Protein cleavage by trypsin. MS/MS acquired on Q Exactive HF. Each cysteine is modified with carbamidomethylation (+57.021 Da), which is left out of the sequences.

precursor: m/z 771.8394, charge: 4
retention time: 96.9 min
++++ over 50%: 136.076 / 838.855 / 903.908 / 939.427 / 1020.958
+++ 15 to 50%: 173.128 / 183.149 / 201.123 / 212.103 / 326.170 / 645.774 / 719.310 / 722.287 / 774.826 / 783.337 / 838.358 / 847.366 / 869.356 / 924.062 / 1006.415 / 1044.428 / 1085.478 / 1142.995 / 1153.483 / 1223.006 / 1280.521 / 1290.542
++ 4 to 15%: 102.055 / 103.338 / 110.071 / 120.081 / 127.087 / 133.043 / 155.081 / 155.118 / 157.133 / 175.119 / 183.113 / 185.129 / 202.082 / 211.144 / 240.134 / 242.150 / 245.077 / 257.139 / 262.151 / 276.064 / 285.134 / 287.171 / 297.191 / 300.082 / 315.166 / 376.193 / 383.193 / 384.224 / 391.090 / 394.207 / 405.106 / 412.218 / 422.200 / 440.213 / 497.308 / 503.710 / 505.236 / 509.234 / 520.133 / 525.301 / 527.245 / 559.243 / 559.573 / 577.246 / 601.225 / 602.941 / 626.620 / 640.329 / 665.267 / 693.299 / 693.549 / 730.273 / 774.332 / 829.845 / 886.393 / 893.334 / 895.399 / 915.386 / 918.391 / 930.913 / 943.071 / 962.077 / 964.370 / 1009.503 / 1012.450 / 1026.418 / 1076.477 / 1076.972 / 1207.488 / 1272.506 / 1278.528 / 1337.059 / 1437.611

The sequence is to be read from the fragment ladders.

Taking the precursor at m/z 771.8394 with its charge of 4+, we get a neutral mass of 3083.328 Da.

The y series goes from the C-terminus, and its starting value is water plus a proton (19.018):
y1 175.119: +156.101 = R
y2 262.151: +87.032 = S
y3 376.193: +114.042 = N
y4 505.236: +129.043 = E
y5 665.267: +160.031 = C(+57.02)
y6 722.287: +57.020 = G
y7 869.356: +147.069 = F
y8 1006.415: +137.059 = H
y9 1153.483: +147.068 = F
y10 1290.542: +137.059 = H
y11 1437.611: +147.069 = F
Remaining mass between the last y ion and MH+: 1646.72 = a stretch of undetermined residues

Beginning at a proton (1.007), read the b ions from the N-terminus:
b2 201.123: +200.116 = a gap that may be L/I + S, or T + V (this step gives no order)
b(n) 315.166: +114.043 = possibly N, or G + G
b(n) 412.218: +97.052 = P
b(n) 525.301: +113.083 = L/I
b(n) 640.329: +115.028 = D
b(n) 915.386: +275.057 = a gap that may be C(+57.02) + D (this step gives no order)
b(n) 1044.428: +129.042 = E
b(n) 1207.488: +163.060 = Y
b(n) 1278.528: +71.040 = A

From b 1278.528, y 1437.611 and the neutral mass: 369.20 = a stretch of undetermined residues

From these steps alone: (200.116 Da)(114.043 Da)PLD(275.057 Da)EYA(369.20 Da)FHFHFGCENSR. L is written for L/I.

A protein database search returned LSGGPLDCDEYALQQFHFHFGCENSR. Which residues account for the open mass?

Gap 200.116 -> LS (200.116)
Gap 114.043 -> GG (114.043)
Gap 275.057 -> C[Carbamidomethyl]D (275.058)
Gap 369.20 -> LQQ (369.201)
Whole peptide: calculated 3083.329 Da, measured 3083.328.

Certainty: 99%
Identified fragments: 102.055 (imm(E)), 110.071 (imm(H)), 120.081 (imm(F)), 127.087 (int. GP-CO), 133.043 (imm(C(cam))), 136.076 (imm(Y)), 155.081 (int. GP), 157.133 (int. AL-CO), 173.128 (a2), 175.119 (y1), 183.113 (b2-H2O), 183.149 (int. PL-CO), 185.129 (int. AL), 201.123 (b2), 202.082 (int. NS), 211.144 (int. PL), 212.103 (int. GGP), 240.134 (b3-H2O), 242.150 (int. LQ), 245.077 (int. DE), 257.139 (int. FH-CO), 262.151 (y2), 276.064 (int. DC), 285.134 (int. FH), 287.171 (a4), 315.166 (b4), 326.170 (int. PLD), 376.193 (y3), 383.193 (int. GPLD), 384.224 (a5), 391.090 (int. DCD), 394.207 (b5-H2O), 405.106 (int. CDE), 412.218 (b5), 497.308 (a6), 503.710 (y8++), 505.236 (y4), 520.133 (int. DCDE), 525.301 (b6), 577.246 (y9++), 601.225 (int. PLDCD), 602.941 (y14+++), 626.620 (y15+++), 640.329 (b7), 645.774 (y10++), 665.267 (y5), 719.310 (y11++), 722.287 (y6), 730.273 (int. PLDCDE), 774.332 (y12-H2O++), 774.826 (y12-NH3++), 783.337 (y12++), 838.358 (y13-H2O++), 838.855 (y13-NH3++), 847.366 (y13++), 869.356 (y7), 895.399 (y14-NH3++), 903.908 (y14++), 915.386 (b9), 924.062 (y22+++), 930.913 (y15-NH3++), 939.427 (y15++), 943.071 (y23+++), 962.077 (y24+++), 1006.415 (y8), 1012.450 (y16-NH3++), 1020.958 (y16++), 1026.418 (b10-H2O), 1044.428 (b10), 1076.477 (y17-H2O++), 1076.972 (y17-NH3++), 1085.478 (y17++), 1142.995 (y18++), 1153.483 (y9), 1207.488 (b11), 1223.006 (y19++), 1278.528 (b12), 1280.521 (y20++), 1290.542 (y10), 1337.059 (y21++), 1437.611 (y11)